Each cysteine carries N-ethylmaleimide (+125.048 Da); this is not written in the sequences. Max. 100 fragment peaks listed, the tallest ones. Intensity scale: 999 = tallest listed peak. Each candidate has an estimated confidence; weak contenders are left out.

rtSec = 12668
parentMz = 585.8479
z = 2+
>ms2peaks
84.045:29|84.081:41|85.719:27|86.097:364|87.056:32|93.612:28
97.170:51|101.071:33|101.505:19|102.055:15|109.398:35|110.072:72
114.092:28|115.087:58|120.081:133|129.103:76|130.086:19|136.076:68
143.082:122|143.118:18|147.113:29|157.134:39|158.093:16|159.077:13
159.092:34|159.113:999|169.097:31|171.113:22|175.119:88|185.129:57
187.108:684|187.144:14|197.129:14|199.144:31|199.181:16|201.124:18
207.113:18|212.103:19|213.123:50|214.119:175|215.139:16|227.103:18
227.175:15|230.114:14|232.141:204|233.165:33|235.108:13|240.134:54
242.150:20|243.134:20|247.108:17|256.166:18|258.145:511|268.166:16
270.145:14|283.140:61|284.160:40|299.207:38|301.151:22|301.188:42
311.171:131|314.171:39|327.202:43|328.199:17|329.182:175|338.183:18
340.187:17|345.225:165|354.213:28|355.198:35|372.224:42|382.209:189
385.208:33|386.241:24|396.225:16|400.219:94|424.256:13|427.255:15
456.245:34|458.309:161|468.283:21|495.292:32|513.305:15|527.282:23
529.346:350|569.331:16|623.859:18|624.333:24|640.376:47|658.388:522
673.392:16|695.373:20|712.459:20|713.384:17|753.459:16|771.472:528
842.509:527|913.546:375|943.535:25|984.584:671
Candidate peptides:
* SVAAALEALIGR, 99%
PTMs: none
Mass error: +3.8 ppm
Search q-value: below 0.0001
Measured neutral mass: 1169.681 Da
Order not fixed by the main ion series: S1-V2
Peaks accounted for: 175.119 is y1+ | 232.141 is y2+ | 345.225 is y3+ | 458.309 is y4+ | 529.346 is y5+ | 658.388 is y6+ | 771.472 is y7+ | 386.241 is y7++ | 842.509 is y8+ | 913.546 is y9+ | 984.584 is y10+ | 187.108 is b2+ | 258.145 is b3+ | 329.182 is b4+ | 400.219 is b5+ | 513.305 is b6+ | 713.384 is b8+ | 158.093 is y1-NH3+ | 328.199 is y3-NH3+ | 640.376 is y6-H2O+ | 753.459 is y7-H2O+ | 169.097 is b2-H2O+ | 240.134 is b3-H2O+ | 311.171 is b4-H2O+ | 382.209 is b5-H2O+ | 495.292 is b6-H2O+ | 624.333 is b7-H2O+ | 695.373 is b8-H2O+ | 159.113 is a2+ | 301.188 is a4+ | 372.224 is a5+ | 115.087 is AA-CO internal | 143.082 is AA internal | 143.118 is VA-CO internal | 157.134 is AL-CO internal | 171.113 is VA internal | 185.129 is AL internal | 199.181 is LI-CO internal | 214.119 is AAA internal | 215.139 is LE-CO internal | 227.175 is LI internal | 242.150 is VAA internal | 243.134 is LE internal | 256.166 is AAL internal | 314.171 is ALE internal | 327.202 is AAAL internal | 385.208 is AALE internal | 427.255 is LEAL internal | 84.045 is imm(E-H2O) | 86.097 is imm(L/I) | 102.055 is imm(E)

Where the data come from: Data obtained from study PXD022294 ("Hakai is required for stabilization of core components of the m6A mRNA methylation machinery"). The sample was obtained from Drosophila melanogaster. Digestion of the proteins employed trypsin. The peptide ions were fragmented by HCD; the mass spectrometer was Q Exactive Plus.